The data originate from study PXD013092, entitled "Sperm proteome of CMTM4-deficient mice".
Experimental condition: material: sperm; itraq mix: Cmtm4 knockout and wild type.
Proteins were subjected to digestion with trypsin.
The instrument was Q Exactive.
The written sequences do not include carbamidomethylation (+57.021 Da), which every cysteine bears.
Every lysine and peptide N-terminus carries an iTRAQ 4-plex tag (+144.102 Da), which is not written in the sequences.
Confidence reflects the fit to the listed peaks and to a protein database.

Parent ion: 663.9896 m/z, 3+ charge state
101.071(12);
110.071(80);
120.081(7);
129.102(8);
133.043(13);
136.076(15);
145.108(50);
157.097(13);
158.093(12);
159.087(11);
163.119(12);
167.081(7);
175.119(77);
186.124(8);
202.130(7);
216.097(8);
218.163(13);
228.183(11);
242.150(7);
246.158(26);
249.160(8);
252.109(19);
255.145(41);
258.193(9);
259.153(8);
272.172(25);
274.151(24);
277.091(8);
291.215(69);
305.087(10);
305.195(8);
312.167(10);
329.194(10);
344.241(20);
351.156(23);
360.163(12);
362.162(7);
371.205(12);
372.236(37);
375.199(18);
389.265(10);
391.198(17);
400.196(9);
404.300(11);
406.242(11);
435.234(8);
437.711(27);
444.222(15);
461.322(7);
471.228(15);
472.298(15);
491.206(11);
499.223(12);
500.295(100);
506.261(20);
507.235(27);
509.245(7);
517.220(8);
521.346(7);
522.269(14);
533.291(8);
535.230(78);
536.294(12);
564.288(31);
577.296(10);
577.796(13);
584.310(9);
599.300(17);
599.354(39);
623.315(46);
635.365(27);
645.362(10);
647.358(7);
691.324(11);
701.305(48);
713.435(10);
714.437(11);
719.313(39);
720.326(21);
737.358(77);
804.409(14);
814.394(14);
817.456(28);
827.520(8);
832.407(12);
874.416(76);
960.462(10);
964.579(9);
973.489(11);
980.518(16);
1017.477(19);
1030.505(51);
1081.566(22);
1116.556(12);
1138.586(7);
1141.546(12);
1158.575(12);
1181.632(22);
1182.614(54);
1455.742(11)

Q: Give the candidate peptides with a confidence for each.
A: ETCPSLQGVHNTSYPR
Assignment confidence: 0.99

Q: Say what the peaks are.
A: 101.071 imm Q, 110.071 imm H, 129.102 internal GV-CO, 133.043 imm C(cam), 136.076 imm Y, 145.108 whole tag, 157.097 internal GV, 158.093 y1-NH3, 175.119 y1, 216.097 internal NT, 242.150 internal LQ, 246.158 a1, 252.109 internal HN, 255.145 y2-NH3, 272.172 y2, 274.151 b1, 312.167 y5++, 375.199 b2, 435.234 y3, 437.711 y7++, 507.235 a3, 517.220 b3-H2O, 522.269 y4, 535.230 b3, 623.315 y5, 691.324 a5, 701.305 b5-H2O, 719.313 b5, 720.326 y6-NH3, 737.358 y6, 804.409 a6, 814.394 b6-H2O, 832.407 b6, 874.416 y7, 960.462 b7, 973.489 y8, 1017.477 b8, 1030.505 y9, 1116.556 b9, 1141.546 y10-NH3, 1158.575 y10, 1455.742 y13